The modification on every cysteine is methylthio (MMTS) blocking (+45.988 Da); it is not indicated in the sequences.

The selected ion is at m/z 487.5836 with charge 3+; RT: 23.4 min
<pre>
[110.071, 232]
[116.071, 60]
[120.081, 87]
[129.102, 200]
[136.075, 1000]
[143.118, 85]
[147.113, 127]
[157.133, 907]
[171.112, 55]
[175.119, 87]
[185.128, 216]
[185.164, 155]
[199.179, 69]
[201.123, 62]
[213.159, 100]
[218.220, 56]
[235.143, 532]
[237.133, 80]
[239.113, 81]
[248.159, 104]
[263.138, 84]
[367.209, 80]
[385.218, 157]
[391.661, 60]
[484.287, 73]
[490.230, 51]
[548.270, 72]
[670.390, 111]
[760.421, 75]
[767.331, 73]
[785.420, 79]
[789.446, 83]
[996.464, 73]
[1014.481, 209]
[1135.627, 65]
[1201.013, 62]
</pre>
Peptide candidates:
- AIYVDNDSVVHTK, probability 99%
Modified residues: none | Formula: C64H101N17O22 | Bonds covered: 8 of 12 | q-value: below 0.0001 | From protein: Uncharacterized protein LOC113465309 (LOC113465309, A0A3Q0IPQ3) | Organism: Diaphorina citri | Order not fixed by the main ion series: A1-I2, Y3-V4, D5-N6, S8-V9
What each peak is: Imm-H = 110.071 | y_2-NH3++ = 116.071 | y_1-H2O = 129.102 | Imm-Y = 136.075 | y_1 = 147.113 | a_2 = 157.133 | b_2 = 185.128 | YV-CO internal = 235.143 | VH internal = 237.133 | HT internal = 239.113 | y_2 = 248.159 | YV internal = 263.138 | y_3-H2O = 367.209 | y_3 = 385.218 | y_4 = 484.287 | y_10-H2O++ = 548.270 | y_6 = 670.390 | y_7 = 785.420 | y_9-H2O = 996.464 | y_9 = 1014.481

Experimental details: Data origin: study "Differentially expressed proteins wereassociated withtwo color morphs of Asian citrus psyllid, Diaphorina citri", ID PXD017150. Species of origin: Diaphorina citri. Digestion protease: trypsin. Recorded on Q Exactive.